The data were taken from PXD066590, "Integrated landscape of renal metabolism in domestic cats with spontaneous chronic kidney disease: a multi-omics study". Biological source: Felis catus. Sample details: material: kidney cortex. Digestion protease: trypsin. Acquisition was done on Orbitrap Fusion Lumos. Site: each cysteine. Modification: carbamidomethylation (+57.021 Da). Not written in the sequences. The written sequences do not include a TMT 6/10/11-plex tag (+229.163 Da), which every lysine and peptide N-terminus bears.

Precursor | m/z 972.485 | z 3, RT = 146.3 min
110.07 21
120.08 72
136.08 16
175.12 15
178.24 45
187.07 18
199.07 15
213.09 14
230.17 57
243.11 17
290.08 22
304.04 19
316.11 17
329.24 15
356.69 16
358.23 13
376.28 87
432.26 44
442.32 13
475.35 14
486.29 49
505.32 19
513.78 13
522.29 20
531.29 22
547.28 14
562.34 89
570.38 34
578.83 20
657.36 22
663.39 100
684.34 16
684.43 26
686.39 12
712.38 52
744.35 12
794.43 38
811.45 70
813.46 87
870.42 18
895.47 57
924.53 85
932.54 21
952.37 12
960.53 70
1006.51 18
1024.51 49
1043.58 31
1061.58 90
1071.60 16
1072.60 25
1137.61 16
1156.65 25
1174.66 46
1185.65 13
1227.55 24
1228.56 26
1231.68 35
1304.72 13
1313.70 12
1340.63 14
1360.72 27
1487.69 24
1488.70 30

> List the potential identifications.
VIQNEFTLGEECELETMTGEK
Posterior probability: 99%

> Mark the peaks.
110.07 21 n/a
120.08 72 F immonium
136.08 16 n/a
175.12 15 n/a
178.24 45 n/a
187.07 18 internal GE
199.07 15 n/a
213.09 14 n/a
230.17 57 intact tag
243.11 17 internal QN
290.08 22 internal EC
304.04 19 n/a
316.11 17 internal GEE
329.24 15 b1
356.69 16 n/a
358.23 13 n/a
376.28 87 y1
432.26 44 n/a
442.32 13 b2
475.35 14 n/a
486.29 49 n/a
505.32 19 y2
513.78 13 n/a
522.29 20 n/a
531.29 22 n/a
547.28 14 n/a
562.34 89 y3
570.38 34 b3
578.83 20 n/a
657.36 22 n/a
663.39 100 y4
684.34 16 n/a
684.43 26 b4
686.39 12 n/a
712.38 52 n/a
744.35 12 n/a
794.43 38 y5
811.45 70 n/a
813.46 87 b5
870.42 18 n/a
895.47 57 y6
924.53 85 n/a
932.54 21 a6
952.37 12 n/a
960.53 70 b6
1006.51 18 y7-H2O
1024.51 49 y7
1043.58 31 b7-H2O
1061.58 90 b7
1071.60 16 n/a
1072.60 25 n/a
1137.61 16 y8
1156.65 25 b8-H2O
1174.66 46 b8
1185.65 13 n/a
1227.55 24 n/a
1228.56 26 y19-H2O²⁺
1231.68 35 b9
1304.72 13 n/a
1313.70 12 n/a
1340.63 14 n/a
1360.72 27 b10
1487.69 24 n/a
1488.70 30 n/a

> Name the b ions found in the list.
b1, b2, b3, b4, b5, b6, b7, b8, b9 and b10.